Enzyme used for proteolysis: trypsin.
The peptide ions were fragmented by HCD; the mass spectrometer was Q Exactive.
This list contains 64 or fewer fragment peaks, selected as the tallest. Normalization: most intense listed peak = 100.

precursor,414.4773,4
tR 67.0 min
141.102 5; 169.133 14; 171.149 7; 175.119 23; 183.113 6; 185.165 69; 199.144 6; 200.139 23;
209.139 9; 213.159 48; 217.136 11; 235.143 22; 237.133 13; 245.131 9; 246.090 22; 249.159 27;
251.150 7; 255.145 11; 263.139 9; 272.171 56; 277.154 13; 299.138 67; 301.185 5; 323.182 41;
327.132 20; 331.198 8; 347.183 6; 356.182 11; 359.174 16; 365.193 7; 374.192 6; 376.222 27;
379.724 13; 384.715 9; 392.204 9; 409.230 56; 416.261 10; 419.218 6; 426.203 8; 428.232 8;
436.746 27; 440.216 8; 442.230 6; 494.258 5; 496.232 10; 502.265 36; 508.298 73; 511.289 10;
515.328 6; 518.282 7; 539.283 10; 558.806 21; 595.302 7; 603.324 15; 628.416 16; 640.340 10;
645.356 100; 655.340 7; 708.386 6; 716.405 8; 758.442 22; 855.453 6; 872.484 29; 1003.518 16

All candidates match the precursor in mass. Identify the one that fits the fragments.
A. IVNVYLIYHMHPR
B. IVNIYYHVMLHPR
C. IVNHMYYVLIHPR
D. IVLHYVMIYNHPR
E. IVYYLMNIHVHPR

E, which is IVYYLMNIHVHPR. Number of matched b and y ions: 5 for A, 5 for B, 6 for C, 5 for D and 18 for E.

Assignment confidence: 0.99
Interpreted peaks: 645.356 (y5), 508.298 (y4), 185.165 (a2), 299.138 (internal YY-CO), 272.171 (y2), 409.230 (y3), 213.159 (b2), 323.182 (y5^2), 502.265 (y8^2), 872.484 (y7), 249.159 (internal YL-CO), 376.222 (b3), 436.746 (y7^2), 175.119 (y1), 235.143 (internal VY-CO), 246.090 (internal MN), 758.442 (y6), 558.806 (y9^2), 327.132 (internal YY), 1003.518 (y8), 359.174 (internal LMN), 277.154 (internal YL), 237.133 (internal HV), 379.724 (y6^2), 255.145 (y2-NH3), 217.136 (internal LM-CO), 640.340 (y10^2), 511.289 (a4), 539.283 (b4), 496.232 (internal MNIH), 263.139 (internal VY), 392.204 (y3-NH3), 245.131 (internal LM), 209.139 (internal HV-CO), 426.203 (internal VYY), 428.232 (y7-NH3^2), 440.216 (internal YYL), 251.150 (internal IH), 365.193 (internal NIH), 855.453 (y7-NH3), 374.192 (internal HVH), 494.258 (b12^3)